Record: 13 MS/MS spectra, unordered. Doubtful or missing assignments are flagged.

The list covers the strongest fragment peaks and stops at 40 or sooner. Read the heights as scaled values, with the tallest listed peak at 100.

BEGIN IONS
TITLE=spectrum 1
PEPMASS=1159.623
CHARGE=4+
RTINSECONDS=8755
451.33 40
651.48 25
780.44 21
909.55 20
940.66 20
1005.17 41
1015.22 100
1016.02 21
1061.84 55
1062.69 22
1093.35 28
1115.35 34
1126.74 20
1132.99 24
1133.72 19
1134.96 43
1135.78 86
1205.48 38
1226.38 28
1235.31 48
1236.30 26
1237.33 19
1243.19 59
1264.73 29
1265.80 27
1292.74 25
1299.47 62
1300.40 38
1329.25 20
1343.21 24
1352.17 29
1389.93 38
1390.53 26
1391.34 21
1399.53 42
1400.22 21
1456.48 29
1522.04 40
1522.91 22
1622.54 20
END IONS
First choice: (tmtpro)-TQK(tmtpro)PSGAVDC(cam)NLELFSLQSLNMSLQNQLEESLK(tmtpro) isolated at M+1
Probability: 0.35
Could also be: (tmtpro)-TQK(tmtpro)PSGAVDC(cam)NLELFSLQ(deam)SLNMSLQNQLEESLK(tmtpro), 0.20; (tmtpro)-TQK(tmtpro)PSGAVDC(cam)N(deam)LELFSLQSLNMSLQNQLEESLK(tmtpro), 0.10; (tmtpro)-TQK(tmtpro)PSGAVDC(cam)NLELFSLQSLN(deam)MSLQNQLEESLK(tmtpro), 0.10; other, 0.25
Observed mass: 4634.463 Da (M+1 peak)
Peak assignments for the first candidate: 451.33 [y1], 651.48 [y3], 780.44 [y4], 909.55 [y5], 940.66 [b12²⁺], 1005.17 [b13²⁺], 1061.84 [b14²⁺], 1133.72 [b5-NH3 or y7-NH3], 1134.96 [b15²⁺], 1226.38 [b17-H2O²⁺], 1235.31 [b17²⁺], 1264.73 [y8], 1265.80 [y8+i], 1299.47 [b18²⁺], 1343.21 [b19²⁺], 1390.53 [b20-H2O²⁺], 1399.53 [b20²⁺], 1456.48 [b21²⁺], 1522.04 [b22²⁺]

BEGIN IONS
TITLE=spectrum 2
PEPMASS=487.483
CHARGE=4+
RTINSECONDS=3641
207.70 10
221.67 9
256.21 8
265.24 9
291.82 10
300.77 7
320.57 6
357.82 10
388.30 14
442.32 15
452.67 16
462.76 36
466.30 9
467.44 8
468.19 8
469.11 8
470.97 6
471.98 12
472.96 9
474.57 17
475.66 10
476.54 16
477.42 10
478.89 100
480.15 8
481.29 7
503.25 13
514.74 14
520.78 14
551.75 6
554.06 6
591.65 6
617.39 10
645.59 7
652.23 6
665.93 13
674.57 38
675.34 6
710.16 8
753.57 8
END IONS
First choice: (tmtpro)-HSANMNFSNHN(deam)NVR
Probability: 0.95
Could also be: none
Molecular formula: C74[13C]7H124N26[15N]2O26S | Observed mass: 1945.903 Da
Peak assignments: 221.67 [b1²⁺], 256.21 [y2-H2O or b2-H2O²⁺], 265.24 [b2²⁺], 300.77 [b3²⁺], 357.82 [b4²⁺], 388.30 [y3], 442.32 [b1], 503.25 [y4], 520.78 [b11³⁺], 551.75 [y9²⁺], 554.06 [b7²⁺], 617.39 [y10²⁺], 645.59 [b9-H2O²⁺], 674.57 [y11²⁺], 710.16 [y12²⁺], 753.57 [y13²⁺]

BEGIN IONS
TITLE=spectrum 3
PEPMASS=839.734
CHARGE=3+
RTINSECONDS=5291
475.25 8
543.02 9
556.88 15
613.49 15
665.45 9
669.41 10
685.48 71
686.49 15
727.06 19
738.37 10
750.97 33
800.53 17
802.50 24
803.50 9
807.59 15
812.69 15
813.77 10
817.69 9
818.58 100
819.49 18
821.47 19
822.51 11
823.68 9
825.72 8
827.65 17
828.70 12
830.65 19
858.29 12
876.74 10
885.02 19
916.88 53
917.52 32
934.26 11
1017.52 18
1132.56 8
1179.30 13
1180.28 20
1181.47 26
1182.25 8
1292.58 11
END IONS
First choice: (tmtpro)-NM(ox)VHPNVIC(cam)DGC(cam)N(deam)GPVVGTR
Probability: 0.85
Could also be: other, 0.15
Molecular formula: C97[13C]7H170N30[15N]2O34S3 | Observed mass: 2516.180 Da
Peak assignments: 556.88 [b7²⁺], 613.49 [b8²⁺], 665.45 [b3], 685.48 [y7], 686.49 [y7+i], 750.97 [b10²⁺], 800.53 [y8], 802.50 [b4], 803.50 [b4+i], 916.88 [b13²⁺], 1017.52 [y10], 1132.56 [y11], 1292.58 [y12]

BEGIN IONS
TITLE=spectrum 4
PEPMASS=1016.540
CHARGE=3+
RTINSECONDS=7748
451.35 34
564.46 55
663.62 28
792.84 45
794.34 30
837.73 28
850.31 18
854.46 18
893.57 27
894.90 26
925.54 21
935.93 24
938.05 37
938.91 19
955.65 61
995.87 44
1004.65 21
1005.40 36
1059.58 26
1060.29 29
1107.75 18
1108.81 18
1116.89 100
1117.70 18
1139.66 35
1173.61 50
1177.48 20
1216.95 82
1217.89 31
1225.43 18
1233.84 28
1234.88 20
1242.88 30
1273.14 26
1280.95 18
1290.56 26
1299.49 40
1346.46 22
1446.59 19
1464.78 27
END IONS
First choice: NELMQSLNQDSNSNFK(tmtpro)DTLLK(tmtpro)
Probability: 0.99
Could also be: none
Molecular formula: C118[13C]14H217N31[15N]4O44S | Observed mass: 3046.598 Da
Peak assignments: 451.35 [y1], 564.46 [y2], 663.62 [y6²⁺], 794.34 [y8²⁺], 837.73 [y9²⁺], 854.46 [y17³⁺], 893.57 [y5], 894.90 [y10²⁺], 935.93 [y19³⁺], 938.05 [y11²⁺], 995.87 [y12²⁺], 1059.58 [y13²⁺], 1107.75 [y14-H2O²⁺], 1116.89 [y14²⁺], 1173.61 [b10 or y15²⁺], 1177.48 [b18-H2O²⁺ or b18-NH3²⁺], 1216.95 [y16²⁺], 1233.84 [b19-H2O²⁺], 1242.88 [b19²⁺], 1280.95 [y17²⁺], 1290.56 [b20-H2O²⁺ or b20-NH3²⁺], 1299.49 [b20²⁺], 1346.46 [y18²⁺]

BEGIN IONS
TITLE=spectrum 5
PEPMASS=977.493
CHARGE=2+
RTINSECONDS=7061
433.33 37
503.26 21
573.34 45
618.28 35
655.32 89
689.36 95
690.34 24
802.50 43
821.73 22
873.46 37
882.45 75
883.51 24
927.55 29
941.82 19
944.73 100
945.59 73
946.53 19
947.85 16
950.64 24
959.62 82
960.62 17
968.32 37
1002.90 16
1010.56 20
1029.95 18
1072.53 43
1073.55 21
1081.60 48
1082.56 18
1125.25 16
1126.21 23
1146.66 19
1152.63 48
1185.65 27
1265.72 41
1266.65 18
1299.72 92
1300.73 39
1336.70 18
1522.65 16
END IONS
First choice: (tmtpro)-QC(triox)ANLQAAIADAEQR
Probability: 0.90
Could also be: none
Molecular formula: C72[13C]7H133N23[15N]2O30S | Observed mass: 1952.971 Da
Peak assignments: 433.33 [b1], 503.26 [y4], 618.28 [y5], 655.32 [b3], 689.36 [y6], 690.34 [y6+i], 802.50 [y7], 873.46 [y8], 882.45 [b5], 883.51 [b5+i], 927.55 [y9-NH3], 968.32 [precursor-H2O²⁺], 1010.56 [b6], 1072.53 [y10], 1073.55 [y10+i], 1081.60 [b7], 1082.56 [b7+i], 1152.63 [b8], 1185.65 [y11], 1265.72 [b9], 1266.65 [b9+i], 1299.72 [y12], 1300.73 [y12+i], 1336.70 [b10], 1522.65 [b12]

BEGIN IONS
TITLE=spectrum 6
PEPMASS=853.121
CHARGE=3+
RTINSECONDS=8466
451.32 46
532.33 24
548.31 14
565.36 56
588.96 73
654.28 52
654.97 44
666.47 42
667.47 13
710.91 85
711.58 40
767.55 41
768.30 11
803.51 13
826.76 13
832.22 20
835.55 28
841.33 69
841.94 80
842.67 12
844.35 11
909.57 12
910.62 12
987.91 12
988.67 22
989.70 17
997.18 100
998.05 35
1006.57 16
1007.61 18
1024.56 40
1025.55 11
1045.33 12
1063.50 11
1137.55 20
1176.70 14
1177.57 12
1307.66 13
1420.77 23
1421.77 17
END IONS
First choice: (tmtpro)-AVEN(deam)GSEALMILDDQTNK(tmtpro)
Probability: 0.85
Could also be: other, 0.15
Molecular formula: C96[13C]14H183N23[15N]4O39S | Observed mass: 2556.341 Da
Peak assignments: 451.32 [y1], 532.33 [b8²⁺], 548.31 [y2-NH3], 565.36 [y2], 588.96 [b9²⁺], 654.28 [b10²⁺], 666.47 [y3], 667.47 [y3+i], 710.91 [b11²⁺], 767.55 [b12²⁺], 909.57 [y5], 997.18 [b16²⁺], 1006.57 [y6-H2O], 1007.61 [y6-NH3], 1024.56 [y6], 1025.55 [y6+i], 1045.33 [b17-H2O²⁺], 1063.50 [b8], 1137.55 [y7], 1176.70 [b9], 1177.57 [b9+i], 1307.66 [b10], 1420.77 [b11], 1421.77 [b11+i]

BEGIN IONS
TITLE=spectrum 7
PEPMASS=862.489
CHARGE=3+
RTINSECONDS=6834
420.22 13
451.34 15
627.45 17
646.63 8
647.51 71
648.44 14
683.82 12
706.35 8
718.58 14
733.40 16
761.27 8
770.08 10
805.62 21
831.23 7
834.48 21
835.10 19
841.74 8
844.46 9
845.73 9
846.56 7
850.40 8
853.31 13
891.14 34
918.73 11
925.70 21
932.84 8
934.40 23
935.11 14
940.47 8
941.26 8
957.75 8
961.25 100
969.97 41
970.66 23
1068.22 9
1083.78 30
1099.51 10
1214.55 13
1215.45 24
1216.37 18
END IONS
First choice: (tmtpro)-N(deam)GNDK(tmtpro)DITAELSAPVK(tmtpro)
Probability: 0.95
Could also be: none
Molecular formula: C94[13C]21H192N22[15N]6O37 | Observed mass: 2584.445 Da
Peak assignments: 420.22 [b1], 451.34 [y1], 627.45 [b6²⁺ or y12³⁺], 647.51 [y3], 648.44 [y3+i], 706.35 [b4], 718.58 [y4], 770.08 [b9²⁺], 805.62 [y5], 834.48 [b10²⁺], 891.14 [b11²⁺], 918.73 [y6], 925.70 [b12-H2O²⁺], 961.25 [b13-H2O²⁺], 969.97 [b13²⁺], 1068.22 [b15²⁺], 1083.78 [y15²⁺]

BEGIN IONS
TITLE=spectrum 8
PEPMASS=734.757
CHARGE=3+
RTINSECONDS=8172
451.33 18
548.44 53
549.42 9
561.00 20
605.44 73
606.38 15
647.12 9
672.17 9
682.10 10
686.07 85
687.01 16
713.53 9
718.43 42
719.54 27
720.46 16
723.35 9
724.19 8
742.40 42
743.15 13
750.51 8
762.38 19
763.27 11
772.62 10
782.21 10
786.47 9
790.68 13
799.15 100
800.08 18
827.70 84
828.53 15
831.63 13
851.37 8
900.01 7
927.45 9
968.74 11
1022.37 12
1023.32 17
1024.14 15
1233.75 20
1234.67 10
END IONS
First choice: (tmtpro)-NEVDMQVLHLLGPK(tmtpro) isolated at M+1
Probability: 0.75
Could also be: (tmtpro)-N(deam)EVDMQVLHLLGPK(tmtpro), 0.10
Observed mass: 2201.249 Da (M+1 peak)
Peak assignments for the first candidate: 451.33 [y1], 548.44 [y2], 549.42 [y2+i], 561.00 [b7²⁺], 605.44 [y3], 606.38 [y3+i], 686.07 [b9²⁺], 718.43 [y4], 742.40 [b10²⁺], 762.38 [b4], 763.27 [b4+i], 799.15 [b11²⁺], 827.70 [y12²⁺ or b12²⁺], 831.63 [y5], 968.74 [y6], 1233.75 [b8], 1234.67 [b8+i]

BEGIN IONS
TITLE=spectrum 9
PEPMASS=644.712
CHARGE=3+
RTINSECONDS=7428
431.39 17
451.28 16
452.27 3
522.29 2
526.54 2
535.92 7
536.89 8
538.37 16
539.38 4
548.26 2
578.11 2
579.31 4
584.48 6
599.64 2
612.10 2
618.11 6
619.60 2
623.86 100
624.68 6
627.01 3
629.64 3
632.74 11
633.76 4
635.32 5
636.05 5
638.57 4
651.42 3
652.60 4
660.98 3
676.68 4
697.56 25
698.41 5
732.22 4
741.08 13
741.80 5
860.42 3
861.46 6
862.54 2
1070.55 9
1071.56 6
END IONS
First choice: (tmtpro)-NC(cam)PPSPLPLISK(tmtpro) isolated at M+1
Probability: 0.85
Could also be: other, 0.15
Molecular formula: C75[13C]14H149N17[15N]4O23S | Observed mass: 1931.114 Da (M+1 peak)
Peak assignments: 431.39 [y5²⁺], 451.28 [y1], 452.27 [y1+i], 538.37 [y2], 539.38 [y2+i], 579.31 [b2], 584.48 [b8²⁺], 651.42 [y3], 697.56 [b10²⁺], 741.08 [b11²⁺], 860.42 [b5], 861.46 [y5], 862.54 [y5+i], 1070.55 [b7]

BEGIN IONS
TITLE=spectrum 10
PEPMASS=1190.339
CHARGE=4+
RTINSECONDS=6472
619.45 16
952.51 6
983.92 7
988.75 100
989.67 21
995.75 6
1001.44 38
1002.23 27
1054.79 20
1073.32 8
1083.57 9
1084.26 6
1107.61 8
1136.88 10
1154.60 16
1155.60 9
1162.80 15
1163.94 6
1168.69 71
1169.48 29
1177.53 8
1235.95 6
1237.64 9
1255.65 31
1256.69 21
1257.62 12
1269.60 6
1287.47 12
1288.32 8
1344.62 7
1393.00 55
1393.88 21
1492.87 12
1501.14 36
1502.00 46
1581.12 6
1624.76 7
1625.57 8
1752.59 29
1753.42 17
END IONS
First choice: (tmtpro)-ESDSTQTTTPSASC(cam)PESN(deam)SVNQVEDMEIETSEVK(tmtpro)K(tmtpro)
Probability: 0.30
Could also be: (tmtpro)-ESDSTQTTTPSASC(cam)PESNSVN(deam)QVEDMEIETSEVK(tmtpro)K(tmtpro), 0.30; (tmtpro)-ESDSTQTTTPSASC(cam)PESNSVNQ(deam)VEDMEIETSEVK(tmtpro)K(tmtpro), 0.10; (tmtpro)-ESDSTQTTTPSASC(cam)PESNSVNQVEDMEIETSEVK(tmtpro)K(tmtpro) isolated at M+1, 0.05; other, 0.25
Observed mass: 4757.327 Da
Peak assignments for the first candidate: 952.51 [b6], 1001.44 [y21³⁺], 1054.79 [y22³⁺], 1073.32 [y13²⁺], 1083.57 [y23³⁺], 1107.61 [y24³⁺], 1154.60 [b8], 1155.60 [b8+i], 1168.69 [y26³⁺], 1177.53 [b20-H2O²⁺], 1235.95 [y28³⁺], 1237.64 [b9-H2O], 1255.65 [b9], 1256.69 [b9+i], 1269.60 [y29³⁺], 1287.47 [y17²⁺], 1344.62 [y18²⁺], 1501.14 [y21²⁺], 1581.12 [y22²⁺], 1624.76 [y23²⁺], 1752.59 [y26²⁺]

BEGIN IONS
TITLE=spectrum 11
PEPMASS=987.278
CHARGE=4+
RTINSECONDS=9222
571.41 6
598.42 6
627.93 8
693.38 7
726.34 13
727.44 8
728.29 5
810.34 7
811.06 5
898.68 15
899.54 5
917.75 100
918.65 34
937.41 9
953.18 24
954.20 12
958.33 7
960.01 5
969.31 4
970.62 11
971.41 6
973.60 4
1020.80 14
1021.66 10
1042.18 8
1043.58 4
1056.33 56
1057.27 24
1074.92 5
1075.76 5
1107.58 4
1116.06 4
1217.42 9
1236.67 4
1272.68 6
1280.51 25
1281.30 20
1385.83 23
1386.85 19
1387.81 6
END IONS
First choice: (tmtpro)-DFGSIFSTLLPGANAMLAPPEGQTVLDGLEFK(tmtpro) isolated at M+2
Probability: 0.50
Could also be: (tmtpro)-DFGSIFSTLLPGAN(deam)AMLAPPEGQTVLDGLEFK(tmtpro) isolated at M+1, 0.30; (tmtpro)-DFGSIFSTLLPGANAMLAPPEGQ(deam)TVLDGLEFK(tmtpro) isolated at M+1, 0.10
Deamidation and a 13C precursor both add about 1 Da.
Observed mass: 3945.083 Da (M+2 peak)
Peak assignments for the first candidate: 598.42 [y2], 898.68 [b15²⁺], 917.75 [y14²⁺], 953.18 [y15²⁺], 1020.80 [b17²⁺], 1056.33 [b18²⁺], 1107.58 [y7-H2O], 1217.42 [b21²⁺], 1272.68 [b9], 1280.51 [y22²⁺], 1385.83 [b10], 1386.85 [b10+i]

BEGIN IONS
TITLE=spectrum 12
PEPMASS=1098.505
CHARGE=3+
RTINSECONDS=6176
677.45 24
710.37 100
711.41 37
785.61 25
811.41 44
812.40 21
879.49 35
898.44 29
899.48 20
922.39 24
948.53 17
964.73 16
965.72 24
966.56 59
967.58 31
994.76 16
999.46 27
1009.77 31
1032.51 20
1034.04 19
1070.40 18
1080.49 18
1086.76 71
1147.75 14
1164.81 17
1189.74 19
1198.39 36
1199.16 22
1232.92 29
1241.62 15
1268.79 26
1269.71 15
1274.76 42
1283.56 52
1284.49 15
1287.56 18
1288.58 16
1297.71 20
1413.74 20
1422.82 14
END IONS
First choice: (tmtpro)-SADVTTSPYADTQN(deam)SYGC(cam)ATSTPYSTSR
Probability: 0.35
Could also be: (tmtpro)-SADVTTSPYADTQNSYGC(cam)ATSTPYSTSR isolated at M+1, 0.30; (tmtpro)-SADVTTSPYADTQ(deam)NSYGC(cam)ATSTPYSTSR, 0.20; other, 0.15
Observed mass: 3292.493 Da
Peak assignments for the first candidate: 677.45 [b4], 710.37 [y6], 711.41 [y6+i], 811.41 [y7], 812.40 [y7+i], 879.49 [b6], 898.44 [y8], 899.48 [y8+i], 922.39 [b15²⁺], 948.53 [b7-H2O], 966.56 [b7], 967.58 [b7+i], 999.46 [y9], 1032.51 [b17²⁺], 1070.40 [y10], 1164.81 [y21²⁺], 1189.74 [b20-H2O²⁺], 1198.39 [b20²⁺], 1283.56 [b22-H2O²⁺], 1287.56 [y12], 1288.58 [y12+i], 1297.71 [b10], 1413.74 [b24-H2O²⁺], 1422.82 [b24²⁺]

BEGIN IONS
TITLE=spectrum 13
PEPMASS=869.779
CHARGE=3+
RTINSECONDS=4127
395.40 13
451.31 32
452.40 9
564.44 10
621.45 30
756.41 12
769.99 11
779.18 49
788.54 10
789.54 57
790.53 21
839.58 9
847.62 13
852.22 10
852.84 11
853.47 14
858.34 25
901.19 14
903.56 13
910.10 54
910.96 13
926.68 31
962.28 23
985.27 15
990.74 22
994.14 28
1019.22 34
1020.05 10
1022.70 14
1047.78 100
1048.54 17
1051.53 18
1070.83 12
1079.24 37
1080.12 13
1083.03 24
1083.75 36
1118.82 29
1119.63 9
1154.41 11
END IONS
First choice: ASAAAAAGGGATGHPGGGQGAENPAGLK(tmtpro)
Probability: 0.99
Could also be: none
Molecular formula: C102[13C]7H176N34[15N]2O38 | Observed mass: 2606.315 Da
Peak assignments: 395.40 [y5²⁺], 451.31 [y1], 452.40 [y1+i], 564.44 [y2], 621.45 [y3], 756.41 [b11], 769.99 [y24³⁺ or y14-H2O²⁺], 779.18 [y14²⁺], 788.54 [b21²⁺], 789.54 [y5], 790.53 [y5+i], 847.62 [y15²⁺], 852.84 [b22²⁺], 903.56 [y6], 910.10 [b23²⁺], 926.68 [y17²⁺], 962.28 [y18²⁺], 990.74 [y19²⁺], 994.14 [b25²⁺], 1019.22 [y20²⁺], 1022.70 [b26²⁺], 1047.78 [y21²⁺], 1051.53 [b14], 1079.24 [b27²⁺], 1083.03 [y22²⁺], 1118.82 [y23²⁺], 1154.41 [y24²⁺]

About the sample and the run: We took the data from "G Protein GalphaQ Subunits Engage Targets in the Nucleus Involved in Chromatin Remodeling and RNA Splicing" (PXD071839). Source organism: Homo sapiens. Proximity labeling screen to identify signaling partners of the G protein alpha subunit Galphaq in HEK293A cells using TurboID fused to wild-type or constitutively active (Q209L) Galphaq, with a plasma membrane-targeted TurboID-CaaX as a non-specific control, each in triplicate. Biotinylated proteins were captured by streptavidin and quantified by TMT10plex multiplexed LC-MS/MS. Protein digestion was performed with trypsin. Note that the data were acquired on Orbitrap Fusion with CID fragmentation. Fragment m/z values are accurate only to about 0.5.